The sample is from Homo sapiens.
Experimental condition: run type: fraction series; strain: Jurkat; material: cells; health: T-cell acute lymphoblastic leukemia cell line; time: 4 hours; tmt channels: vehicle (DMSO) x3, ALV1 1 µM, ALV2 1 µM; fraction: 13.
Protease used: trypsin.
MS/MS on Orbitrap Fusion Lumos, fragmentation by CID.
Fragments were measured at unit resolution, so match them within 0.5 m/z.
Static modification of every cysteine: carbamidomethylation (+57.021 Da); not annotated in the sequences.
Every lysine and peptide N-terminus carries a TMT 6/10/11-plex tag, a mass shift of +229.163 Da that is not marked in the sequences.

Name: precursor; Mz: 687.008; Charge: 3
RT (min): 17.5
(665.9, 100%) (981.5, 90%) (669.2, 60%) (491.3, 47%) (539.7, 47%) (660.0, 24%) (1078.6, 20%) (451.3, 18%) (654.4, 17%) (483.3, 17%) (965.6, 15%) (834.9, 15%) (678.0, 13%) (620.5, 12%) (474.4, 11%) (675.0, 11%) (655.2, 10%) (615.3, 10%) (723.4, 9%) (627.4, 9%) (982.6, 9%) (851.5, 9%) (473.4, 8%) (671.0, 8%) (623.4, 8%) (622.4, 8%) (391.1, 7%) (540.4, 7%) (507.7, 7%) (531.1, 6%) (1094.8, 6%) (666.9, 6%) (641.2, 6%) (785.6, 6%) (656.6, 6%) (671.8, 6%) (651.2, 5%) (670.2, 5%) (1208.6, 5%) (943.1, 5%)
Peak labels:
| m/z | ion |
|---|---|
| 627.4 | y5 |
| 981.5 | y8 +PEQ |
| 491.3 | y8++ |
| 1094.8 | y9 +L |
| 1208.6 | y10 +N |
| 669.2 | y11++ +Q |
| 622.4 | b4 |
| 723.4 | b5 +T |
| 851.5 | b6 +Q |
| 965.6 | b7 +N |
| 1078.6 | b8 +L |
| 539.7 | b8++ |
| 785.6 | b12++ |
| 834.9 | b13++ +V |
| 943.1 | b15++ +SE |
| 660.0 | y11-H2O++ |
| 982.6 | y8 13C |
Putative IDs:
1. SSM[Oxidation]ATQNLPEQHVSER (0.99)
Modifications: oxidation on M3
Elemental formula: C81[13C]4H140N25[15N]O31S
Calculated mass: 2058.0003 Da
Cleavages seen: 9 of 15
Order not shown by the fragments: S1-A4, P9-Q11, S14-E15